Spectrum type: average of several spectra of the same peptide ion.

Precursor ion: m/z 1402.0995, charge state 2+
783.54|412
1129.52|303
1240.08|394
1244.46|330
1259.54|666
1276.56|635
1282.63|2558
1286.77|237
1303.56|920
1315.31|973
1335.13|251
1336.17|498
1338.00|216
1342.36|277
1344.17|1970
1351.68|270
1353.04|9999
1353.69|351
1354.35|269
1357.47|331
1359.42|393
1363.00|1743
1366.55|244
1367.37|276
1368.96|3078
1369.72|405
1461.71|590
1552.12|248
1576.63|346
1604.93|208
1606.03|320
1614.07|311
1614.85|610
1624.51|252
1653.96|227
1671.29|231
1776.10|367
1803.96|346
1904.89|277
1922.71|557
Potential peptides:
* [+42.0106]-S[+79.9663]DHEMYDNIDAGASQTYPVQAGAIK (prob. 90%)
Modifications: acetylation on the N-terminus and phosphorylation on S1; Molecular formula: C116H176N31O46PS; Calculated mass: 2802.1844 Da; Bonds covered: 5 of 24; Order not shown by the fragments: S1-D2, H3-D7, N8-I9, A11-Y17, P18-K25
Explained peaks: {"783.54": "y8", "1129.52": "b9-H3PO4", "1240.08": "y23^2+", "1244.46": "b10-H3PO4", "1315.31": "b11-H3PO4", "1342.36": "b10", "1353.04": "p-H3PO4^2+", "1461.71": "y15", "1576.63": "y16", "1803.96": "y18", "1922.71": "b17-H3PO4"}

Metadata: Sample origin: Plasmodium falciparum. MS/MS fragmentation: CID. Fragment m/z values are accurate only to about 0.5.